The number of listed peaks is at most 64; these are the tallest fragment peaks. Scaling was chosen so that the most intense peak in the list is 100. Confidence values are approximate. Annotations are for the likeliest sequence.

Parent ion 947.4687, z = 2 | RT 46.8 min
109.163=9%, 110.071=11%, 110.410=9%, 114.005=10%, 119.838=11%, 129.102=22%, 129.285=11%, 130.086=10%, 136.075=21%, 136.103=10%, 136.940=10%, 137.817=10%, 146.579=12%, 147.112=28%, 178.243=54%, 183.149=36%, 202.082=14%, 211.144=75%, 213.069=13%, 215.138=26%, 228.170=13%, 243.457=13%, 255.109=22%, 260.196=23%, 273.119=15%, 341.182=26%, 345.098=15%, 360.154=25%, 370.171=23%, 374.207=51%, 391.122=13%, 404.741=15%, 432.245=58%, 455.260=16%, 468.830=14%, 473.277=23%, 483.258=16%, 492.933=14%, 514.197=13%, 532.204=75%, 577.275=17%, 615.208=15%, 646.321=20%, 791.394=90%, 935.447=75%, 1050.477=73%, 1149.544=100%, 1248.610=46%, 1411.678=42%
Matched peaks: 147.112 is y1 | 260.196 is y2 | 432.245 is y4 | 791.394 is y7 | 935.447 is y9 | 1050.477 is y10 | 1149.544 is y11 | 1248.610 is y12 | 1411.678 is y13 | 273.119 is b4 | 370.171 is b5 | 483.258 is b6 | 646.321 is b7 | 129.102 is y1-18 | 130.086 is y1-17 | 255.109 is b4-18 | 455.260 is a6 | 183.149 is int. PL-28 | 202.082 is int. GGS | 211.144 is int. PL | 360.154 is int. PFD | 374.207 is int. PLY | 473.277 is int. PLYV | 532.204 is int. PFDGD | 136.075 is Y immonium
Plausible peptides:
- AGGSPLYVVDGSPFDGDIK | high, 99%
PTMs: none | Precursor error: +3.8 ppm | Intensity explained: 73% | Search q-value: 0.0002 | Stretches of unproven order: A1-S4, G11-S12, P13-D15, G16-D17

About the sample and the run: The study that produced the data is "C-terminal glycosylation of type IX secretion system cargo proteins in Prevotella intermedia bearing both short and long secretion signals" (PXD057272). This sample is of Prevotella intermedia ATCC 25611 = DSM 20706 origin. Sample details: strain: ATCC 25611; medium: brain-heart infusion and tryptic soy broth with hemin, vitamin K and cysteine; time: 24 h growth. Proteolysis was carried out with trypsin. Analysis was carried out on Orbitrap Fusion Lumos.